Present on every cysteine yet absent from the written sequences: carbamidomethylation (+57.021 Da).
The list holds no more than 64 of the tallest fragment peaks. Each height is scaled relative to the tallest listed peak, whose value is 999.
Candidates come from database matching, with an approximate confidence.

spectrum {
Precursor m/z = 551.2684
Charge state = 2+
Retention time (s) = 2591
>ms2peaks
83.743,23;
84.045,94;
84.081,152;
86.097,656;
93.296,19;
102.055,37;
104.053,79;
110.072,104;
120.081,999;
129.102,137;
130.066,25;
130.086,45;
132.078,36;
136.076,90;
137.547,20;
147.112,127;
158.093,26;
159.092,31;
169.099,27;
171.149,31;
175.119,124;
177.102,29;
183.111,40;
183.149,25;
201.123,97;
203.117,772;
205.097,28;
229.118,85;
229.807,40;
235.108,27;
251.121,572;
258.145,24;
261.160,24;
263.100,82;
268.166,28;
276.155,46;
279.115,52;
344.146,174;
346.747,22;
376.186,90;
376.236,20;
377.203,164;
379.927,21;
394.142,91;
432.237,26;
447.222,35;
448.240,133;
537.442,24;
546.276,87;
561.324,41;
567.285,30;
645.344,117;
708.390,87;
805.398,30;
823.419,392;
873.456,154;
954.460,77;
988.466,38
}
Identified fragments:
imm(E-H2O)	84.045
imm(K-NH3)	84.081
imm(L/I)	86.097
imm(E)	102.055
imm(M)	104.053
imm(F)	120.081
y1-H2O	129.102
y1-NH3	130.086
y1	147.112
DF-CO internal	235.108
a2	251.121
y2-H2O	258.145
FI internal	261.160
DF internal	263.100
y2	276.155
b2	279.115
DFI internal	376.186
y3	377.203
b3	394.142
DFIA internal	447.222
y4	448.240
y5	561.324
y6	708.390
y7	823.419
y8	954.460
Likeliest peptide: FMDFIATEK
Reliability: 99%
Molecular formula: C51H76N10O15S
Error: +0.9 ppm
Explained intensity: 64%
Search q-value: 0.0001
Taxon: Toxoplasma gondii
Neutral mass: 1100.522 Da

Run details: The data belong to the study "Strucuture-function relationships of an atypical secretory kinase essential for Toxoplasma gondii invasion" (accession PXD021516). Taxonomy: Toxoplasma gondii GT1. The protease used was trypsin. The peptides were measured on Q Exactive Plus.